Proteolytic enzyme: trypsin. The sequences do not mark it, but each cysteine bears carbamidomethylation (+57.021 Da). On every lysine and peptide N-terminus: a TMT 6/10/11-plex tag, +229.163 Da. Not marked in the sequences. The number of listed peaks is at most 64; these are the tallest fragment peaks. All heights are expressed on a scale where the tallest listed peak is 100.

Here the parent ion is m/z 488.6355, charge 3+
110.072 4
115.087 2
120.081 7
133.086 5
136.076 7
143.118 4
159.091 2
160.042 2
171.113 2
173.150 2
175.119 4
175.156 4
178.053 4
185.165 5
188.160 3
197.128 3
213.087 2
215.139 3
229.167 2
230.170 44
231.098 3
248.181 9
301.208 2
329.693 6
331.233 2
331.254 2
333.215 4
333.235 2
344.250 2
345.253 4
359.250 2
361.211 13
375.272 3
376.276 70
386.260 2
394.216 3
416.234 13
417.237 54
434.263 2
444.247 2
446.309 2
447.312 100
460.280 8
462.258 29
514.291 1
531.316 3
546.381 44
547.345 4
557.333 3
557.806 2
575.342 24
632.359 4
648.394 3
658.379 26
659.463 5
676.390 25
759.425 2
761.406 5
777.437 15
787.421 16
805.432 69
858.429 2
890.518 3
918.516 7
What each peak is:
143.118 → internal VA-CO
171.113 → internal VA
197.128 → internal TL-H2O
213.087 → internal TE-H2O
215.139 → internal TL
230.170 → cleaved tag
231.098 → internal TE
333.215 → a1
359.250 → y1-NH3
361.211 → b1
376.276 → y1
434.263 → a2
444.247 → b2-H2O
447.312 → y2
462.258 → b2
546.381 → y3
547.345 → a3
557.333 → b3-H2O
575.342 → b3
648.394 → a4
658.379 → b4-H2O
659.463 → y4
676.390 → b4
777.437 → a5
787.421 → b5-H2O
805.432 → b5
890.518 → a6
918.516 → b6
ID: MTLTEIVAK
Confidence: 99%
Modifications: only the fixed ones
Molecular formula: C60[13C]8H120N12[15N]2O18S
Calculated mass: 1462.8835 Da
Mass error: +0.8 ppm
Order not fixed by the main ion series: none